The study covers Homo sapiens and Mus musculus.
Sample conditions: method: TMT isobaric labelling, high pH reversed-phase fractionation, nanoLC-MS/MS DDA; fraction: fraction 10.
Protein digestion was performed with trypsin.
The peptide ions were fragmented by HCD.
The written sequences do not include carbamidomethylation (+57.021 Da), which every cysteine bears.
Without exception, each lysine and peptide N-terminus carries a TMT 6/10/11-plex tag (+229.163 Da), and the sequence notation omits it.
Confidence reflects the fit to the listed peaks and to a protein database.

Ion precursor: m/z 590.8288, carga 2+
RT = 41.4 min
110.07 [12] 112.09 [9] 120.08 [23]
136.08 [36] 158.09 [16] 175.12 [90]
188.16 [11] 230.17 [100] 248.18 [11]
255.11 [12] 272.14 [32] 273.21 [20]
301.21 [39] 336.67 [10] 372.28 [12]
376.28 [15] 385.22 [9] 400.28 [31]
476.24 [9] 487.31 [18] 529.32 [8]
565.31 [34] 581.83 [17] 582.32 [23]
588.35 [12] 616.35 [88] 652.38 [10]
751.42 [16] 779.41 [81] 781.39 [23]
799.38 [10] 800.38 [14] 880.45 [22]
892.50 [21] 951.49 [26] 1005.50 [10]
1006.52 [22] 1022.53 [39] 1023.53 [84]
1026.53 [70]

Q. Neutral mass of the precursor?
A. Applying (m/z − 1.00728) × 2 yields 1179.643 Da.

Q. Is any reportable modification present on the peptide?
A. No, there is none to report.

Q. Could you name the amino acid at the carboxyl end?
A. Arginine (R)

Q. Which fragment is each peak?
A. 175.12 -> y1 +R; 565.31 -> y4 +YLN; 781.39 -> y6 +SE; 880.45 -> y7 +V; 301.21 -> b1 +A; 400.28 -> b2 +V; 487.31 -> b3 +S; 616.35 -> b4 +E; 779.41 -> b5 +Y; 892.50 -> b6 +L; 158.09 -> y1-NH3; 272.14 -> y2-NH3; 385.22 -> y3-NH3; 273.21 -> a1; 372.28 -> a2; 588.35 -> a4; 751.42 -> a5; 581.83 -> p-H2O++; 582.32 -> p-NH3++; 112.09 -> imm(R-NH3); 136.08 -> imm(Y); 230.17 -> cleaved tag

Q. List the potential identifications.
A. AVSEYLNR
Posterior probability: 99%

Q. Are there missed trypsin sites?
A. None.